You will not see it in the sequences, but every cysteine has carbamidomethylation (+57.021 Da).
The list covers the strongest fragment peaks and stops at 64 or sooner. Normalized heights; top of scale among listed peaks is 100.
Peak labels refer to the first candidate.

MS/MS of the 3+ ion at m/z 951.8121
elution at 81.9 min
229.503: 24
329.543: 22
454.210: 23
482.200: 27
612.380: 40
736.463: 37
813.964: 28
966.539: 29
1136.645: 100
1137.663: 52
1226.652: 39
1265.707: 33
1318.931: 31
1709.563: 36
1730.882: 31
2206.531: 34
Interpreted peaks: [(736.463, "y6"), (966.539, "y8 +TE"), (1136.645, "y10 +GL"), (1265.707, "y11 +E"), (482.200, "b5")]
Peptide matches:
1) YGGGFYSTQDTINAIEGLTEYSLLLK | uncertain, 60%

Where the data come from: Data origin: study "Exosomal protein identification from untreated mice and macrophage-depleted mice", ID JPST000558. Sample origin: Mus musculus. The study asks which proteins on plasma-derived exosomes may relate to exosome clearance, which is delayed in mice lacking macrophages. Exosomes from the plasma of macrophage-depleted mice and of untreated control mice were compared by proteomics, with three samples per group. Proteolysis: trypsin. MS/MS acquired on Q Exactive.